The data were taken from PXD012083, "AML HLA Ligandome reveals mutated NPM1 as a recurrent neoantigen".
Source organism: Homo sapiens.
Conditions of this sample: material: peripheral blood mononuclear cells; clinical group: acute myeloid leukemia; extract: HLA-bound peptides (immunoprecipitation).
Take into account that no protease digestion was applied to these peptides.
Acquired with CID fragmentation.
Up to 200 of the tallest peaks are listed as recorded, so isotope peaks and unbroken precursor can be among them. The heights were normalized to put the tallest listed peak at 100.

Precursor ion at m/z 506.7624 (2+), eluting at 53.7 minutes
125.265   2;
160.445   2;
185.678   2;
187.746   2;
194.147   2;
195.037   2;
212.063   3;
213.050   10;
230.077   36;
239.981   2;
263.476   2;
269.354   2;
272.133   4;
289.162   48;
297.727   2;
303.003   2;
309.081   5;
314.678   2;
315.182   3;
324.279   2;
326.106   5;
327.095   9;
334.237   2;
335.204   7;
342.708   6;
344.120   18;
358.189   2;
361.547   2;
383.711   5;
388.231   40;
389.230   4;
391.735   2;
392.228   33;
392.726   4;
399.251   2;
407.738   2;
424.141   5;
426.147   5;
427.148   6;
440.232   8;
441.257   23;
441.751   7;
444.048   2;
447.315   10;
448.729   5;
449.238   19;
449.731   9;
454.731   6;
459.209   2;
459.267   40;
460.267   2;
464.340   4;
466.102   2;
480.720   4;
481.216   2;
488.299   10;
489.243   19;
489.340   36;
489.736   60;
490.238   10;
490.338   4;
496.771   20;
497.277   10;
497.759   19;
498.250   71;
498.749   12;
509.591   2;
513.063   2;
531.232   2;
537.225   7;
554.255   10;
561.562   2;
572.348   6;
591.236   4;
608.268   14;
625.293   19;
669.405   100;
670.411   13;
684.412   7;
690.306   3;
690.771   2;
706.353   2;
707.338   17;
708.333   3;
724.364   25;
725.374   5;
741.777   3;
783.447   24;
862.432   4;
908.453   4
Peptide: DNNPLAVNR, probability 0.99
Modified residues: none
Explained intensity: 63%
Bonds covered: 6 of 8
From protein: tRNA (guanine(6)-N(2))-methyltransferase THUMP3 (THUMPD3, Q9BV44)
Position in protein: 350-358
Protein's organism: Homo sapiens
Observed mass: 1011.510 Da
Residues the ladder does not order: D1-N2, N8-R9
Identified fragments: 289.162 [y2]; 388.231 [y3]; 459.267 [y4]; 572.348 [y5]; 669.405 [y6]; 335.204 [y6²⁺]; 783.447 [y7]; 392.228 [y7²⁺]; 230.077 [b2]; 344.120 [b3]; 554.255 [b5]; 625.293 [b6]; 724.364 [b7]; 272.133 [y2-NH3]; 441.257 [y4-H2O]; 383.711 [y7-NH3²⁺]; 213.050 [b2-NH3]; 326.106 [b3-H2O]; 327.095 [b3-NH3]; 424.141 [b4-NH3]; 537.225 [b5-NH3]; 608.268 [b6-NH3]; 706.353 [b7-H2O]; 707.338 [b7-NH3]; 497.759 [p-H2O²⁺]; 498.250 [p-NH3²⁺]; 392.726 [y7²⁺ 13C]; 460.267 [y4 13C]; 498.749 [p-NH3²⁺ 13C]; 670.411 [y6 13C]